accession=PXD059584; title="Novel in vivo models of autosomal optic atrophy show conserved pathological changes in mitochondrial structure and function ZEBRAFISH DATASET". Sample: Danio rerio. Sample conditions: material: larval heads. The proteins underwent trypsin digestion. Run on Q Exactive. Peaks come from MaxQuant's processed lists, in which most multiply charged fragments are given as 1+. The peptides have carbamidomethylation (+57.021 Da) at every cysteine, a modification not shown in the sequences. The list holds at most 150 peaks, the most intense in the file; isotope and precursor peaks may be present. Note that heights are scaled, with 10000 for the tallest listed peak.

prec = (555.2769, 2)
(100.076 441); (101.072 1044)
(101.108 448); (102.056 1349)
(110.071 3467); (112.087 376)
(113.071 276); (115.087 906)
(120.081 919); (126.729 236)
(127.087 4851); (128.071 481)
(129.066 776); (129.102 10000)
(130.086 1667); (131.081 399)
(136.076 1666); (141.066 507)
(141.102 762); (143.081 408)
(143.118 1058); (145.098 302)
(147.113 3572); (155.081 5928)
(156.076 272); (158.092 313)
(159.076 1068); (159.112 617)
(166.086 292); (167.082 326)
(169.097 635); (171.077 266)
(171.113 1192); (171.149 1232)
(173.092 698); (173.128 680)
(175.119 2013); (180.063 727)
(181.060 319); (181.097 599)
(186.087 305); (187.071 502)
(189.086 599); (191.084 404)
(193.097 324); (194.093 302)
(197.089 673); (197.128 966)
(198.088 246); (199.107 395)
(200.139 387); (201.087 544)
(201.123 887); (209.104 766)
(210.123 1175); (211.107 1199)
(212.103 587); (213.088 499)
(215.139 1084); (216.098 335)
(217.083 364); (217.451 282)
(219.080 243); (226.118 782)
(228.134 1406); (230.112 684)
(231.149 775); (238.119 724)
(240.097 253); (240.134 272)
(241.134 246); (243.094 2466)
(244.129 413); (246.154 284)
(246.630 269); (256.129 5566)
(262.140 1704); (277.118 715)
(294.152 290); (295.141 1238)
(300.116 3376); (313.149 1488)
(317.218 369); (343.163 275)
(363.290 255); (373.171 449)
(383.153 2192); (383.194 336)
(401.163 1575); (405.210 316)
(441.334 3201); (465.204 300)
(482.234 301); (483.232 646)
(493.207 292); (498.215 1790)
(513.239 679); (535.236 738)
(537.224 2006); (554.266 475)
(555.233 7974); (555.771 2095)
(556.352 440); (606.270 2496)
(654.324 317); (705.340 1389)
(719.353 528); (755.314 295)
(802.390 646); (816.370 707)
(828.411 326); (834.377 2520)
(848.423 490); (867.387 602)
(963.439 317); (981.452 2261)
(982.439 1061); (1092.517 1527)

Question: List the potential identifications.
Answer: KFEVAGSEDK
Probability correct: 99%

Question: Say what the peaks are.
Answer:
m/z 129.102: y1-H2O
m/z 147.113: y1
m/z 834.377: y8
m/z 606.270: y6
m/z 981.452: y9
m/z 262.140: y2
m/z 130.086: y1-NH3
m/z 705.340: y7
m/z 102.056: immonium E
m/z 120.081: immonium F
m/z 535.236: y5
m/z 816.370: y8-H2O
m/z 848.423: b8
m/z 373.171: y3-H2O
m/z 101.108: a1
m/z 244.129: y2-H2O
m/z 963.439: b9
m/z 405.210: b3

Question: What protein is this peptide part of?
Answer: V-type proton ATPase subunit H (atp6v1h, B0R0V8), residues 49 to 58.

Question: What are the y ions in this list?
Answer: y1, y2, y5, y6, y7, y8 and y9.

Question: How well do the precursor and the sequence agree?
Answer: A theoretical m/z of 555.2773 puts the error at -0.7 ppm.

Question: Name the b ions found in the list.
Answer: b3, b8 and b9.